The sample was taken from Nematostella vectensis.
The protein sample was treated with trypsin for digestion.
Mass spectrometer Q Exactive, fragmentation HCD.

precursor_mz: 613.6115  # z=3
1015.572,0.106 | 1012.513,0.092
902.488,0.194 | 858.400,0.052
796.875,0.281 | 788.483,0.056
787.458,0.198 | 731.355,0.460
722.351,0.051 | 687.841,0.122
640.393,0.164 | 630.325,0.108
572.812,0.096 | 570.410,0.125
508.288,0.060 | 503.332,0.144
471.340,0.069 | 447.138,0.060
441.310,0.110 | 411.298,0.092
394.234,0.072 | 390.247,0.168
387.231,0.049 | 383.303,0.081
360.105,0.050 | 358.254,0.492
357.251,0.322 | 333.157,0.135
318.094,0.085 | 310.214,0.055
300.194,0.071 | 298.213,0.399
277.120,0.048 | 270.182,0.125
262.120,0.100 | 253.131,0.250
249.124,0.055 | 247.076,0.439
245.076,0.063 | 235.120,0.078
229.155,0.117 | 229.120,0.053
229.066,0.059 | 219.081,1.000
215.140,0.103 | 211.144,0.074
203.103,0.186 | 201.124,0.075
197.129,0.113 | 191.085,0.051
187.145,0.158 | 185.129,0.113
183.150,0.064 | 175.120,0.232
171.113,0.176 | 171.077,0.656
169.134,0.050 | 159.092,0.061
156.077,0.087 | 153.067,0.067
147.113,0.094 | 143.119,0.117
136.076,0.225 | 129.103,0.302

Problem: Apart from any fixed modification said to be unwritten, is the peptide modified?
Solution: No modifications to list.

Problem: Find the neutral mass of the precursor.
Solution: 1837.813 Da, i.e. (m/z − 1.00728) × 3.

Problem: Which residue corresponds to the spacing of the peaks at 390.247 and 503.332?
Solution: Gap: 113.085 | Match: leucine or isoleucine (L/I) | Residue mass: 113.084

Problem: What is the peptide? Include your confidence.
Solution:
1. DMMSDDELDFHLSKR (99%)

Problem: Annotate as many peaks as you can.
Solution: y(1)+ (175.120), int LS (201.124), a(2)+ (219.081), b(2)-H2O+ (229.066), int LD (229.120), int DE (245.076), b(2)+ (247.076), int SDD (318.094), b(3)-H2O+ (360.105), y(3)+ (390.247), y(6)++ (394.234), b(4)-H2O+ (447.138), y(4)+ (503.332), y(8)++ (508.288), y(9)++ (572.812), y(10)++ (630.325), y(5)+ (640.393), y(11)++ (687.841), y(12)-H2O++ (722.351), y(12)++ (731.355), y(6)+ (787.458), y(13)++ (796.875), y(7)+ (902.488), y(8)+ (1015.572)

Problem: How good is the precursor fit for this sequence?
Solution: The deviation from the calculated m/z of 613.6064 is +8.2 ppm.

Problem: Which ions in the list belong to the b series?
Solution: b2.

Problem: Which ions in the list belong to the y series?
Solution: y1, y3, y4, y5, y6, y7, y8, y9, y10, y11, y12 and y13.

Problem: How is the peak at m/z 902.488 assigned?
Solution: For m/z 902.488, the assignment is y(7)+: the last 7 residues (DFHLSKR), charge 1+.